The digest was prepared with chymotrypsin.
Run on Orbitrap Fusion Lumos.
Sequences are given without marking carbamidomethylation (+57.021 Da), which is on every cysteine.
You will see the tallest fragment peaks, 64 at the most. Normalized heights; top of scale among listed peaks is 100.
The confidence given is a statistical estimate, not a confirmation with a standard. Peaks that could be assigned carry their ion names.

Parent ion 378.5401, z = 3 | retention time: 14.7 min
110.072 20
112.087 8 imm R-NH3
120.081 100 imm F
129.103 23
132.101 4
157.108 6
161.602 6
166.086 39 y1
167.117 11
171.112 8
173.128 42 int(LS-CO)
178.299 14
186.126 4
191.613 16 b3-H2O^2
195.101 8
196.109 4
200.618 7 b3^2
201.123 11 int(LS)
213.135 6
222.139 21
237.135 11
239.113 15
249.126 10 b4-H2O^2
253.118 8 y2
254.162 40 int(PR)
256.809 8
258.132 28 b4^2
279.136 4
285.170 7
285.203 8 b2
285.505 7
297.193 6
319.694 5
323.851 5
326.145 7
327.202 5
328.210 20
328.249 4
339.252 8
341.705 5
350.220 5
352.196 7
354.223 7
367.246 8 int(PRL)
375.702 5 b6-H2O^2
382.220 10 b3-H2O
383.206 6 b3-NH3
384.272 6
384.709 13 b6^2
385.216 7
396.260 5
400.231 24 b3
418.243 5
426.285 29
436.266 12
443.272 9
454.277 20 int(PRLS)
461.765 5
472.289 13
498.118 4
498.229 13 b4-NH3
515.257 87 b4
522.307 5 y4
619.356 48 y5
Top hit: RKDDPRLSF
Match probability: 98%
Chemical formula: C49H80N16O15; Calculated monoisotopic mass: 1132.5989 Da; Precursor mass error: -0.4 ppm; Backbone bonds with an ion: 7 of 8; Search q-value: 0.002